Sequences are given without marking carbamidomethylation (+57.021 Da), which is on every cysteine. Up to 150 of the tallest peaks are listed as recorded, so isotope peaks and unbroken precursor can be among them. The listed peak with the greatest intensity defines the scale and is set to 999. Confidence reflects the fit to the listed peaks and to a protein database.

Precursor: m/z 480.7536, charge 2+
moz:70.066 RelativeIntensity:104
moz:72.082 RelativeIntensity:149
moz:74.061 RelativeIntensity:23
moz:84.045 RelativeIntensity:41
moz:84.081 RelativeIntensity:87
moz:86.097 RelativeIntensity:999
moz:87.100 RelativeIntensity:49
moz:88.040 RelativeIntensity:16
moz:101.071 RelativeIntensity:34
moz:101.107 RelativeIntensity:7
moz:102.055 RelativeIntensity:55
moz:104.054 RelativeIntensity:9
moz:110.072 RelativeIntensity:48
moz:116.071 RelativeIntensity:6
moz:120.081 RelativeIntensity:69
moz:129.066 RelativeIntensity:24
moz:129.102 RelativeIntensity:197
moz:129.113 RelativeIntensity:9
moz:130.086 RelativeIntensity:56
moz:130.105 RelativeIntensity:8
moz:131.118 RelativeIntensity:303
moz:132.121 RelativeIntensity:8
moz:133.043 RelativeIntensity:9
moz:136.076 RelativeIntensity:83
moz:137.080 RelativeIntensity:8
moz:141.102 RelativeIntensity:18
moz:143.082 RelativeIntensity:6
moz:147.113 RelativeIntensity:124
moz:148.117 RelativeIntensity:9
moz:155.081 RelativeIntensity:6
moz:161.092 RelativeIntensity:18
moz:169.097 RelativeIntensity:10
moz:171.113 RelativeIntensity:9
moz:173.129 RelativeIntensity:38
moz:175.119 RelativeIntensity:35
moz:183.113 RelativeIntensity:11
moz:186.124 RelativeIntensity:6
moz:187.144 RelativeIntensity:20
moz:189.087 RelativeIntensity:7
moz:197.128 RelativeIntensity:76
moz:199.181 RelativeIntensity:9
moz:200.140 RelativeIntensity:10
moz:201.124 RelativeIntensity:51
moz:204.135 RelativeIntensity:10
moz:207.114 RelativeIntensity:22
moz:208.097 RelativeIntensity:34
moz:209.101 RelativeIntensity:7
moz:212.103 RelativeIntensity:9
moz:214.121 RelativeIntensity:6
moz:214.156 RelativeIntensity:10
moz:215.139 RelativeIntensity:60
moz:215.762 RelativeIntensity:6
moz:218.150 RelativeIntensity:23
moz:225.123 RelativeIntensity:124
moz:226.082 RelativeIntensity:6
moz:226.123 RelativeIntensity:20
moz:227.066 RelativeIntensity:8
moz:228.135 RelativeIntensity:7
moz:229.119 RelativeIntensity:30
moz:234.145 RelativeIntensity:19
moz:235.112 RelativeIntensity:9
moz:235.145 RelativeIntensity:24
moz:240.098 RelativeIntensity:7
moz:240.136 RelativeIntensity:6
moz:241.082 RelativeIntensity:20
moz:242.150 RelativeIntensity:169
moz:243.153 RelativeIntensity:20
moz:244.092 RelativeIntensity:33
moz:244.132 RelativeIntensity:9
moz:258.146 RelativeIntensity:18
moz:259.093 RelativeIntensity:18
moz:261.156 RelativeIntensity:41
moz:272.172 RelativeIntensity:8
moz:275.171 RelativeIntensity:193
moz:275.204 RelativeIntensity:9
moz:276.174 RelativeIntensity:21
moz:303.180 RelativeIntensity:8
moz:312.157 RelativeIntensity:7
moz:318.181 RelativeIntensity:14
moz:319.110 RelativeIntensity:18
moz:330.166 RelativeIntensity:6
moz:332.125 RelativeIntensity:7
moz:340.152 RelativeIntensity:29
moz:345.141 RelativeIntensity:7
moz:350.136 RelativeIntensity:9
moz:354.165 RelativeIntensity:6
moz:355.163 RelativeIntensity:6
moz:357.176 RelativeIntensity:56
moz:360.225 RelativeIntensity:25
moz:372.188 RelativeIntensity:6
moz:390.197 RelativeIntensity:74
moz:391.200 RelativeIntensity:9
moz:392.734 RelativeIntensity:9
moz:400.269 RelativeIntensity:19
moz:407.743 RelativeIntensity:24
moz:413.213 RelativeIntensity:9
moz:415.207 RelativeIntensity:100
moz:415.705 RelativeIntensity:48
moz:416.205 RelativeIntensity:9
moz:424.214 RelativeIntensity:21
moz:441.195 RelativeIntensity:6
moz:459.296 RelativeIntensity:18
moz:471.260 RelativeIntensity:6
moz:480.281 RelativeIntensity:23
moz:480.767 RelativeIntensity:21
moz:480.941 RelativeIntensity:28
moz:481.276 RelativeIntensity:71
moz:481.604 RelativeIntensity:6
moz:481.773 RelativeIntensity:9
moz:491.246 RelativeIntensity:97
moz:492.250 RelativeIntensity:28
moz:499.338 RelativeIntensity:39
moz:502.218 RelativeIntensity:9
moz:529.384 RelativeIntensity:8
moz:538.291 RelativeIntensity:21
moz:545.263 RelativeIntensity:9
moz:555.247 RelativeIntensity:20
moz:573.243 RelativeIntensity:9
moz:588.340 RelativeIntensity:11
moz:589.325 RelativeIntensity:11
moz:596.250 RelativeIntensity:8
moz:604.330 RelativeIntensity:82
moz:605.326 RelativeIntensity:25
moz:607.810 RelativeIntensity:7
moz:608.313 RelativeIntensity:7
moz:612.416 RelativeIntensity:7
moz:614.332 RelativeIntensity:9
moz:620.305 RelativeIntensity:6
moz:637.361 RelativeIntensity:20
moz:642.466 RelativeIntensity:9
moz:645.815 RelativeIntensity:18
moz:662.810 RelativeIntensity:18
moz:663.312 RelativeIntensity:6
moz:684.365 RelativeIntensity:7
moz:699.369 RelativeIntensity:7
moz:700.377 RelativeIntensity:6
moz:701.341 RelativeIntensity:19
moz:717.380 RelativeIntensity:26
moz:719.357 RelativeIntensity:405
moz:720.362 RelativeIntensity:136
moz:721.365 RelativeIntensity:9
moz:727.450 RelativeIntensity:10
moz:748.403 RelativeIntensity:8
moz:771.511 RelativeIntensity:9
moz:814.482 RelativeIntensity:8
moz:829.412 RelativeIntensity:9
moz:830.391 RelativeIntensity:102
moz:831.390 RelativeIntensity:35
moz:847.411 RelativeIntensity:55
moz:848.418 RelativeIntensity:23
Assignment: LQDLTDGAK
Est. probability: 0.99
Alternatives: -
Calculated mass: 959.4924 Da | Precursor error: +0.3 ppm | Backbone bonds with an ion: 8 of 8 | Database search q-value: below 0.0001 | Protein: Eukaryotic translation initiation factor 5 (A0A7M7QHD9) | Precursor neutral mass: 959.493 Da | Order not shown by the fragments: none
Marked peaks: 147.113 (y1), 218.150 (y2), 275.171 (y3), 390.197 (y4), 491.246 (y5), 604.330 (y6), 719.357 (y7), 847.411 (y8), 424.214 (y8^2), 242.150 (b2), 357.176 (b3), 129.102 (y1-18), 130.086 (y1-17), 200.140 (y2-18), 201.124 (y2-17), 258.146 (y3-17), 372.188 (y4-18), 701.341 (y7-18), 829.412 (y8-18), 830.391 (y8-17), 415.207 (y8-18^2), 225.123 (b2-17), 340.152 (b3-17), 214.156 (a2), 129.066 (int(GA)), 187.144 (int(LT-28)), 197.128 (int(LT-18)), 215.139 (int(LT)), 229.119 (int(DL)), 244.092 (int(QD)), 312.157 (int(DLT-18)), 330.166 (int(DLT)), 345.141 (int(TDGA)), 74.061 (immonium T), 84.045 (immonium Q-17), 84.081 (immonium K-17), 86.097 (immonium L/I), 88.040 (immonium D), 101.071 (immonium Q), 101.107 (immonium K), 87.100 (immonium L/I 13C), 130.105 (y1-18 13C), 148.117 (y1 13C), 243.153 (b2 13C), 276.174 (y3 13C), 391.200 (y4 13C), 415.705 (y8-18^2 13C), 416.205 (y8-18^2 13C2), 492.250 (y5 13C), 720.362 (y7 13C), 721.365 (y7 13C2), 831.390 (y8-17 13C), 848.418 (y8 13C)

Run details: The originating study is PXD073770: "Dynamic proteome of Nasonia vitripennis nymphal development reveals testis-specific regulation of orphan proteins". Biological source: Nasonia vitripennis. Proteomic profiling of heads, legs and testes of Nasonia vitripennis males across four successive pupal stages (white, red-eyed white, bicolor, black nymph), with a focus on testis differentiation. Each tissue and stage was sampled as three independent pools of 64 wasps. Peptides were generated by digestion with trypsin. Acquisition instrument: Q Exactive HF.